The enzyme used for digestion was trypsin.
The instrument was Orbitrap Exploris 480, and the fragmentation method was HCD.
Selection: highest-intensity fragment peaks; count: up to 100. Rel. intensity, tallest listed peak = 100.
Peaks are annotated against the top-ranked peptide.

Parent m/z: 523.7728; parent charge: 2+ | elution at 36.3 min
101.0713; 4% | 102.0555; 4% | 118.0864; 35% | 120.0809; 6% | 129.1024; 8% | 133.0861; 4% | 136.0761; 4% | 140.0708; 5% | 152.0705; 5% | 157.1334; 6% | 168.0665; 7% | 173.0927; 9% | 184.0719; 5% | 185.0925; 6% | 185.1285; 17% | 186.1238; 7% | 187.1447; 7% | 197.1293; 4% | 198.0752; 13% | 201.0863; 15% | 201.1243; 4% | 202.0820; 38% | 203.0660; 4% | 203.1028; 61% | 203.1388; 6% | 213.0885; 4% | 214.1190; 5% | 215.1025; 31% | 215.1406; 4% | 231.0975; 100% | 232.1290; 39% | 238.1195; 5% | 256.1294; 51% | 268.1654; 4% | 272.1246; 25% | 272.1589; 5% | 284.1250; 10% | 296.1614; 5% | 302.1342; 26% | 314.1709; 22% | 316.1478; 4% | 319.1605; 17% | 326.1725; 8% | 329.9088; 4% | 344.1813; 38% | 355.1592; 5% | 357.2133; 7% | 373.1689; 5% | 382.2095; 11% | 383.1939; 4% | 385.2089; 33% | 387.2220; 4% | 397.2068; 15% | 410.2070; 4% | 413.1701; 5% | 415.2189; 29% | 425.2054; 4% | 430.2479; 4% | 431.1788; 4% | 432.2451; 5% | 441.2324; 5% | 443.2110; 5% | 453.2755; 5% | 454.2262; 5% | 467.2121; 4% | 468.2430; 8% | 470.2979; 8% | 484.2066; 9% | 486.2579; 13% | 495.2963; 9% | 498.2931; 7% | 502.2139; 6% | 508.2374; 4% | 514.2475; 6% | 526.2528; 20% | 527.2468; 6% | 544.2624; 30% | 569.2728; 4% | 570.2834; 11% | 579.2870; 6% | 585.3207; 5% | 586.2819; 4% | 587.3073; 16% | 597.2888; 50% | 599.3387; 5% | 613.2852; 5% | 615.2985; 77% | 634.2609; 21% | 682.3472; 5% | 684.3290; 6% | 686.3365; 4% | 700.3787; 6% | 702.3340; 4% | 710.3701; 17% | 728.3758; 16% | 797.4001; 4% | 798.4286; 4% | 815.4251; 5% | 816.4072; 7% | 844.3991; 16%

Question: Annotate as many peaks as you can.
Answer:
231.0975	b2
615.2985	b6
203.1028	a2
597.2888	b6-H2O
232.1290	y2
344.1813	b3
202.0820	int. SN
118.0864	y1
385.2089	int. LAEA
215.1025	y2-NH3
544.2624	b5
415.2189	b4
302.1342	y3-NH3
272.1246	int. AEA
314.1709	int. ELA
526.2528	b5-H2O
319.1605	y3
185.1285	int. LA
710.3701	b7-H2O
728.3758	b7
587.3073	a6
397.2068	b4-H2O
201.0863	int. AE
486.2579	y5-NH3
173.0927	int. AE-CO
326.1725	b3-H2O
157.1334	int. LA-CO
443.2110	int. ELAE
296.1614	int. ELA-H2O
184.0719	int. SN-H2O
214.1190	y2-H2O
272.1589	int. ALS
432.2451	y4
797.4001	b8-H2O
798.4286	y8-H2O
387.2220	a4
686.3365	y7-NH3
213.0885	b2-H2O
201.1243	int. LS
102.0555	immonium E

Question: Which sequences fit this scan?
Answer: TELAEALSNV
Probability correct: 99%

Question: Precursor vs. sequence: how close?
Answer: Error +1.8 ppm vs. calculated m/z 523.7719.